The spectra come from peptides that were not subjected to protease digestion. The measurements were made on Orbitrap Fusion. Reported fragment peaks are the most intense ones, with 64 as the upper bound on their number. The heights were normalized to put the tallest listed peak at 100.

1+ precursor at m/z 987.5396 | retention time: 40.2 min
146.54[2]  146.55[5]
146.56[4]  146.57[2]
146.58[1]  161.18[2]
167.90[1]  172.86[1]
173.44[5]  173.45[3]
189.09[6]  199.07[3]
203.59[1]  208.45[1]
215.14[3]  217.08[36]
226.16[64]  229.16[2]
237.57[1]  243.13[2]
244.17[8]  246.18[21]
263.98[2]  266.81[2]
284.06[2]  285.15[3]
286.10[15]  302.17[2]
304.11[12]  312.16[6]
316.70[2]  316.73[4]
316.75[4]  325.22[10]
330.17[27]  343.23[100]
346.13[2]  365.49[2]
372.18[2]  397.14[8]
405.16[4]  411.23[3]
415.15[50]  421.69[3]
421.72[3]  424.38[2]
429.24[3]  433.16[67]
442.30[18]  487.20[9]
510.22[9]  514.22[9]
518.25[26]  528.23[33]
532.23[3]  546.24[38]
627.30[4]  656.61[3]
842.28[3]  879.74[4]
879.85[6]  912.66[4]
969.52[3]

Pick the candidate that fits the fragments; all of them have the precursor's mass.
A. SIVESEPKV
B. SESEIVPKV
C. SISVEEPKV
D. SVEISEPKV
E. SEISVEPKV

(B)

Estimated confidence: very high, 99%
Labelled peaks: 246.18 [y(2)], 343.23 [y(3)], 442.30 [y(4)], 217.08 [b(2)], 304.11 [b(3)], 433.16 [b(4)], 546.24 [b(5)], 325.22 [y(3)-H2O], 415.15 [b(4)-H2O], 528.23 [b(5)-H2O], 627.30 [b(6)-H2O], 189.09 [a(2)], 405.16 [a(4)], 518.25 [a(5)], 215.14 [internal EI-CO], 226.16 [internal PK], 243.13 [internal EI], 312.16 [internal SEI-H2O], 330.17 [internal SEI], 346.13 [internal ESE], 429.24 [internal SEIV]